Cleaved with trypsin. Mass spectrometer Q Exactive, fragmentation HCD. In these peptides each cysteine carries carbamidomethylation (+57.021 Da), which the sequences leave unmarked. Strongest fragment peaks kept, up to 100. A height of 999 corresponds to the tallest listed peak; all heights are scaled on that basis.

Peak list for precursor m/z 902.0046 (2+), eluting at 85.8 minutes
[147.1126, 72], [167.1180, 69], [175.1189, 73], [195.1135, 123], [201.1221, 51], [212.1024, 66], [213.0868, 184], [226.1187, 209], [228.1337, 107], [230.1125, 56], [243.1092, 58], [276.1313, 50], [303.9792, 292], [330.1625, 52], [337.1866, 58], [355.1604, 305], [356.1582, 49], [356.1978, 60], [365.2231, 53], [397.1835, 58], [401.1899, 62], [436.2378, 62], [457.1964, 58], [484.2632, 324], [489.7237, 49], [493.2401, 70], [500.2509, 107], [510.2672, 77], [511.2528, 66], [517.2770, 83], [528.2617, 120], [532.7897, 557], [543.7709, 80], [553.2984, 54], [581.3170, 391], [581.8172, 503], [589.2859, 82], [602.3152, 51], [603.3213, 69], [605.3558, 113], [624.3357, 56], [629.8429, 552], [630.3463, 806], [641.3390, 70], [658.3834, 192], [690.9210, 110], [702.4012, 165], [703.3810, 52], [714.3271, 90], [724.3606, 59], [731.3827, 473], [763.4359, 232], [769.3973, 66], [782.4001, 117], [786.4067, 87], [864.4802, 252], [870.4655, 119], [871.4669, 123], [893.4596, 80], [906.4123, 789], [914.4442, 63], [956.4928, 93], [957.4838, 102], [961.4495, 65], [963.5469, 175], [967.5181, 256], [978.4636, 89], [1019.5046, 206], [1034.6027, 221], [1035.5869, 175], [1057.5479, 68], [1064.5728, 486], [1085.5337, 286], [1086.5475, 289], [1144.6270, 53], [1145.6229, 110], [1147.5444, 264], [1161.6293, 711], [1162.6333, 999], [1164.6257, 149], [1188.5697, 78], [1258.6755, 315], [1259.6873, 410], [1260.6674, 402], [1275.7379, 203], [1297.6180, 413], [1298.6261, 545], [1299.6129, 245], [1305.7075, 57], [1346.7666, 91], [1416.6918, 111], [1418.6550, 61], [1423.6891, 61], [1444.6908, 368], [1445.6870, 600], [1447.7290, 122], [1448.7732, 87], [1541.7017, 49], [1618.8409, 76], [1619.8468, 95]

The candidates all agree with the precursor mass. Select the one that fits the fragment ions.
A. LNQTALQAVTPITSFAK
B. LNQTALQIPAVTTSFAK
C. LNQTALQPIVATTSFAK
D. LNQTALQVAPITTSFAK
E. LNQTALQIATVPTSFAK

The answer is A, LNQTALQAVTPITSFAK.

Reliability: firm, 99%
Labelled peaks: 147.1126: y1; 201.1221: y2-NH3; 228.1337: b2; 356.1978: b3; 365.2231: y3; 510.2672: b5-H2O; 511.2528: b5-NH3; 553.2984: y5; 581.8172: y11++; 624.3357: b6-NH3; 763.4359: y7; 864.4802: y8; 963.5469: y9; 1034.6027: y10; 1144.6270: y11-H2O; 1145.6229: y11-NH3; 1162.6333: y11; 1275.7379: y12; 1346.7666: y13
Likely also present: VREAFQPQEPDFPPPPPDLEQLR (3+), giving 175.1189: y1; 603.3213: b5; 658.3834: y5; 731.3827: b6; 870.4655: y7; 956.4928: b8; 967.5181: y8; 1064.5728: y9; 1085.5337: b9; 1161.6293: y10; 1258.6755: y11; 1297.6180: b11; 1444.6908: b12